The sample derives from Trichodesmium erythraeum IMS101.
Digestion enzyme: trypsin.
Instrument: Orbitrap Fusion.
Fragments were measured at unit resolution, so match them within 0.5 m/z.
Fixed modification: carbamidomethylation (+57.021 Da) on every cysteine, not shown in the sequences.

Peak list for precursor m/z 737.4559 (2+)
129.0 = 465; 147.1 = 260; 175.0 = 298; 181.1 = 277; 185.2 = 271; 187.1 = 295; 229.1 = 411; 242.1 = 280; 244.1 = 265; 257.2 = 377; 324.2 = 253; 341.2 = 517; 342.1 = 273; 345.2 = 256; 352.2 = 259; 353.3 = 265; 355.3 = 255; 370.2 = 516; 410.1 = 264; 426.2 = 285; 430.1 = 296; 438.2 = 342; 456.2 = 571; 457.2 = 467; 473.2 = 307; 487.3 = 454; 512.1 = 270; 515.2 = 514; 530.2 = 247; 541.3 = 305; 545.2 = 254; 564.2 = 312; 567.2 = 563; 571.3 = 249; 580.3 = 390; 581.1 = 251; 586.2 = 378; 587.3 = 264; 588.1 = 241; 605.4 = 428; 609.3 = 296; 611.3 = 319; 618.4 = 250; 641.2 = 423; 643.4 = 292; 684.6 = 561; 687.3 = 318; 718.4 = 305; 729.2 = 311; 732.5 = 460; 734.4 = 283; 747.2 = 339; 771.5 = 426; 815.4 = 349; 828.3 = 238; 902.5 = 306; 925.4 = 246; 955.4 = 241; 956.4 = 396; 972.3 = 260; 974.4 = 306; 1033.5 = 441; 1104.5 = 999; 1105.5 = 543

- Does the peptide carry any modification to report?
  No, nothing to report.

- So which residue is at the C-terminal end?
  That is lysine (K).

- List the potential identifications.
  KKIPLLYVGDTVK
Reliability: almost certain, 99%
Not ruled out: none

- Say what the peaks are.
  129.0 (y(1)-H2O) | 147.1 (y(1)) | 229.1 (a(2)) | 257.2 (b(2)) | 352.2 (b(3)-H2O) | 353.3 (b(3)-NH3) | 370.2 (b(3)) | 580.3 (b(5)) | 609.3 (y(11)²⁺) | 618.4 (y(6)) | 729.2 (p-NH3²⁺) | 955.4 (b(8)) | 1104.5 (y(10)) | 1105.5 (y(10)+i)

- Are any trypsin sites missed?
  Count: 2. Location: after K1 and K2.

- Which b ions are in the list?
  b2, b3, b5 and b8.

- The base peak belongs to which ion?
  What appears at m/z 1104.5 is y(10), namely the last 10 residues (PLLYVGDTVK), charge 1+.

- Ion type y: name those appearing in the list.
  y1, y6, y10 and y11.